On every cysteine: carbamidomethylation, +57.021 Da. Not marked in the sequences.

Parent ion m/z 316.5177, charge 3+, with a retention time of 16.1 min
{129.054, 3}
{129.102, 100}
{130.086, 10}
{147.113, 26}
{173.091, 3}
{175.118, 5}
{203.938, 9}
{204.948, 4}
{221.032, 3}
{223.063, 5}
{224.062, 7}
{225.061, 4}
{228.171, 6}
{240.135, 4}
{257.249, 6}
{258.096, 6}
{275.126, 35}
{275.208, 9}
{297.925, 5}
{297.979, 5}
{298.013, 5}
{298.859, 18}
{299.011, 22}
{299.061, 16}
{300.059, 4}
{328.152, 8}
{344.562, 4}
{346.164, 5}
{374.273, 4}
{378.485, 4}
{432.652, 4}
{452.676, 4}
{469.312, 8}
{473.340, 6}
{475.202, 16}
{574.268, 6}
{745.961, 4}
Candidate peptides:
  HHAEVVKK, very strong
Chemical formula: C42H70N14O11; Theoretical neutral mass: 946.5348 Da; Precursor error: -3.8 ppm; Bond coverage: 6 of 7; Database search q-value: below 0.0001; From protein: Large ribosomal subunit protein bL21m (Mrpl21, A0A8I5ZYV7); Measured neutral mass: 946.531 Da; Order not fixed by the main ion series: none
Marked peaks: [(129.102, "y1-H2O"), (275.126, "b2"), (147.113, "y1"), (475.202, "b4"), (130.086, "y1-NH3"), (275.208, "y2"), (328.152, "b3-H2O"), (473.340, "y4"), (574.268, "b5"), (346.164, "b3"), (374.273, "y3")]

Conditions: Sample organism: Rattus norvegicus. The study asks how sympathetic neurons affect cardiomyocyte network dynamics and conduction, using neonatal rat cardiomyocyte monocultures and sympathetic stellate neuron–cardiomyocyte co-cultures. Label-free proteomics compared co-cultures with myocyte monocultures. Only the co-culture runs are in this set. Enzyme: trypsin. Note that the instrument was Q Exactive.